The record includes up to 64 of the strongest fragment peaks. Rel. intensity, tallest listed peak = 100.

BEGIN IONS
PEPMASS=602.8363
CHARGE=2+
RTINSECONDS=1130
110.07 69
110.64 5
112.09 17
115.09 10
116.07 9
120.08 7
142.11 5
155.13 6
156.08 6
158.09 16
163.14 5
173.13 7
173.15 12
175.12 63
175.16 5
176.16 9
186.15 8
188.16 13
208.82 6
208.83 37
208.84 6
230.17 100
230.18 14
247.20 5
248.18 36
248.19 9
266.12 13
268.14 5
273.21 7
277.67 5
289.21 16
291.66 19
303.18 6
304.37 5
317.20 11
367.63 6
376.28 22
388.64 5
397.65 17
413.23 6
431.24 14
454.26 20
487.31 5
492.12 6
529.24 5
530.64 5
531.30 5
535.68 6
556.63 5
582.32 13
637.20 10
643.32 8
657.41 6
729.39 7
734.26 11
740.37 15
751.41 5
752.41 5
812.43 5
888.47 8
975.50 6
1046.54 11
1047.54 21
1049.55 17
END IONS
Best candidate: (tmt)-SHQFTSLR
Estimated probability: 0.95
Alternatives: none
Elemental formula: C50[13C]4H86N15[15N]O15
Cleavages seen: 5 of 7
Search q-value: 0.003
Measured neutral mass: 1203.658 Da
Residues the ladder does not order: T5-L7
What each peak is:
intact tag: 230.17
immonium H: 110.07
y1: 175.12
b2: 454.26
immonium R-NH3: 112.09
y1-NH3: 158.09
a1: 289.21
b3: 582.32
b1: 317.20
y7: 888.47
b4: 729.39
immonium F: 120.08
y5-H2O++: 303.18
y6: 751.41
b5-H2O: 812.43

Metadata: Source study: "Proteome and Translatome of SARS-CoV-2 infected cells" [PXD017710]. The sample analysed here came from Homo sapiens. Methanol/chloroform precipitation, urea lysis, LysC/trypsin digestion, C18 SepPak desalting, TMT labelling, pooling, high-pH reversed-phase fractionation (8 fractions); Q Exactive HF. Cleaved with trypsin. The instrument was Q Exactive HF, and the fragmentation method was HCD.